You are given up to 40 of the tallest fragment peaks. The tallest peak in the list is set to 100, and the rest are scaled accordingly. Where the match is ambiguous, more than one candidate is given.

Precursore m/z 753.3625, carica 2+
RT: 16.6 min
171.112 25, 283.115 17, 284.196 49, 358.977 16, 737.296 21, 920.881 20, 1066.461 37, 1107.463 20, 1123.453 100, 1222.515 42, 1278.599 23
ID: VAIVGGGNTAMDAC[+71.0371]R
Reliability: 35%
Close rivals: none of these [65%]
Assigned peaks:
171.11	b2
284.20	b3
737.30	y6
1066.46	y10
1123.45	y11
1222.52	y12

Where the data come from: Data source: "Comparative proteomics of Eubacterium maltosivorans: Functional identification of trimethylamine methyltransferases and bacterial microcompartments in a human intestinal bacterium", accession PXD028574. Source species: Eubacterium maltosivorans. Sample conditions: material: cells; medium: basal medium with 2.5 g/L peptone and 2.5 g/L yeast extract; time: late exponential phase. Proteins were digested with trypsin. Note that the data were acquired on Orbitrap Exploris 480 with HCD fragmentation.